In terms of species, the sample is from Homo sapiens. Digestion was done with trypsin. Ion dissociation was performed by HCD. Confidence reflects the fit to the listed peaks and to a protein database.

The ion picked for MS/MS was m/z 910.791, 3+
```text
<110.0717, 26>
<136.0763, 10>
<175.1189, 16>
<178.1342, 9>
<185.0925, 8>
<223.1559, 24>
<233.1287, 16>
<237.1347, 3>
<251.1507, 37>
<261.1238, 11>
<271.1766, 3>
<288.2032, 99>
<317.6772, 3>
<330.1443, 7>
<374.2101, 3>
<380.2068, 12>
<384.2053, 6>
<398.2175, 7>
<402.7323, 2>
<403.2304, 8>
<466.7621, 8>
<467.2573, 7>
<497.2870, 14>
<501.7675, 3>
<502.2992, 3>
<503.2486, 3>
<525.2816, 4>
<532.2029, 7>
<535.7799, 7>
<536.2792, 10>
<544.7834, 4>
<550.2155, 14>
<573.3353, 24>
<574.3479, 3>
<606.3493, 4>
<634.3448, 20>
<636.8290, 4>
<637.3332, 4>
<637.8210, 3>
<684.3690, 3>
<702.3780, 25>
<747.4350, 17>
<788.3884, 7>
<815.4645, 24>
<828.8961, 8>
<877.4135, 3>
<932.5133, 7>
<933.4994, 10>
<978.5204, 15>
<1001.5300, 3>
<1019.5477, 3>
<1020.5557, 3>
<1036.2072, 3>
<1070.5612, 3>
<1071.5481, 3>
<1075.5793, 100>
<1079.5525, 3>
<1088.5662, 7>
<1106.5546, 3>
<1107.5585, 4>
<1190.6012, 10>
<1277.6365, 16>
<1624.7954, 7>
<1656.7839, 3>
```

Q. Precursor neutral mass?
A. Neutral mass = 3 × (m/z − 1.00728) = 2729.351 Da.

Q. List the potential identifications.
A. HLFVHIGQSSPSYSDPYLEAVDIR (secure, 99%)

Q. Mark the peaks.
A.
- y9, 1075.5793
- y2, 288.2032
- b2, 251.1507
- H immonium, 110.0717
- y6, 702.3780
- y7, 815.4645
- y5, 573.3353
- a2, 223.1559
- b5, 634.3448
- b6, 747.4350
- y11, 1277.6365
- y1, 175.1189
- int. PY-CO, 233.1287
- y8, 978.5204
- b4, 497.2870
- int. PSYSD, 550.2155
- b3-H2O, 380.2068
- int. PY, 261.1238
- y10, 1190.6012
- Y immonium, 136.0763
- y3, 403.2304
- b8 2+, 466.7621
- int. SP, 185.0925
- y14, 1624.7954
- b3, 398.2175
- b8, 932.5133
- b10-H2O, 1088.5662
- int. FVH, 384.2053
- b12-H2O 2+ isotope, 637.3332
- b10-H2O 2+, 544.7834
- b12-H2O 2+, 636.8290
- a5, 606.3493
- y2-NH3, 271.1766
- int. PYLE, 503.2486
- b9 isotope, 1020.5557
- int. PYL, 374.2101
- b9, 1019.5477
- b9-H2O, 1001.5300
- b9-NH3 2+, 501.7675
- int. VH, 237.1347
- y4, 502.2992
- b5 2+, 317.6772
- y6-H2O, 684.3690
- b7 2+, 402.7323

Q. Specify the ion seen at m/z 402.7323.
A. m/z 402.7323 corresponds to b7 2+, i.e. the first 7 residues (HLFVHIG), charge 2+.

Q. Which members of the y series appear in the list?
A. y1, y2, y3, y4, y5, y6, y7, y8, y9, y10, y11 and y14.

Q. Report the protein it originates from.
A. Transcriptional enhancer factor TEF-3 (TEAD4, Q15561), residues 245 to 268.

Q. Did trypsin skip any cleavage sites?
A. Count: 0.